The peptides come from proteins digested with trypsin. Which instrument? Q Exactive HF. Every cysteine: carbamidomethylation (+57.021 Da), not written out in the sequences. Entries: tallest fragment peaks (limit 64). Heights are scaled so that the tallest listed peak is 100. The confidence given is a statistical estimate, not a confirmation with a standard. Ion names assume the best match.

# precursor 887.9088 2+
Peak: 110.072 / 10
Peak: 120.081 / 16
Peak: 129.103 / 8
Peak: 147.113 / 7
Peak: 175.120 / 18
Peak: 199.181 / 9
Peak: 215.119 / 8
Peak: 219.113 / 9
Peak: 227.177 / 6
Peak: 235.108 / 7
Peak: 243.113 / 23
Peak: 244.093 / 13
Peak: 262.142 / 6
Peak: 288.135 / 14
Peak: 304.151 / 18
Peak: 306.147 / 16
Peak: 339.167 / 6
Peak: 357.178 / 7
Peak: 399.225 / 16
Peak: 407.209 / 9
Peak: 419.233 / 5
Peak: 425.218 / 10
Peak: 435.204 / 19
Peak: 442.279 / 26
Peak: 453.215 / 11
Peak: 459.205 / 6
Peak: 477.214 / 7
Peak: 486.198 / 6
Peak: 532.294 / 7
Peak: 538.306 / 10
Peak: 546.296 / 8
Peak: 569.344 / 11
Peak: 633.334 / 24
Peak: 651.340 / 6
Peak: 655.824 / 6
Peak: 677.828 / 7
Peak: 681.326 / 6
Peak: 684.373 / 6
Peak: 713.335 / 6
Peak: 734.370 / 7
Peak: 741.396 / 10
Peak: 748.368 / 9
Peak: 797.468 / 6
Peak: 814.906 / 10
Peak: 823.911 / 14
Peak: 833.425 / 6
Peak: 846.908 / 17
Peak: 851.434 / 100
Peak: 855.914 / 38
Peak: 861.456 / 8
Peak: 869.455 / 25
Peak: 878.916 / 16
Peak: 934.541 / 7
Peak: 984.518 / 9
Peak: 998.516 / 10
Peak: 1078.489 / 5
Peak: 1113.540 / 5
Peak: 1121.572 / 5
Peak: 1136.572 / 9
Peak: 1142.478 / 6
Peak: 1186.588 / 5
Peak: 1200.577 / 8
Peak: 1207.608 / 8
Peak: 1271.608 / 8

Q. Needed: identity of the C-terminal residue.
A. Arginine, i.e. R.

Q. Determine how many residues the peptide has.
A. Residue count: 15.

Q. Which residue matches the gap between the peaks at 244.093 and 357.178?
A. The two peaks differ by 113.085; this matches leucine or isoleucine (L/I), residue mass 113.084.

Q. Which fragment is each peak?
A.
y(1): 175.120
y(4): 532.294
y(5): 633.334
y(6): 748.368
y(7): 861.456
y(8): 998.516
y(9): 1113.540
y(10): 1200.577
y(11): 1271.608
b(2): 244.093
b(3): 357.178
b(10): 1142.478
y(5)-64: 569.344
y(6)-64: 684.373
y(10)-64: 1136.572
y(11)-64: 1207.608
b(3)-18: 339.167
b(4)-18: 486.198
b(10)-64: 1078.489
p-64^2: 855.914
p-18^2: 878.916
imm. H: 110.072

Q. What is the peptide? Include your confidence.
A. ENLM[Oxidation]ASDHLDTPM[Oxidation]LR - 0.99

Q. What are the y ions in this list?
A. y1, y4, y5, y6, y7, y8, y9, y10 and y11.

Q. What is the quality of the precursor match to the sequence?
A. Theoretical m/z 887.9086; mass error +0.3 ppm.

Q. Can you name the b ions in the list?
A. b2, b3 and b10.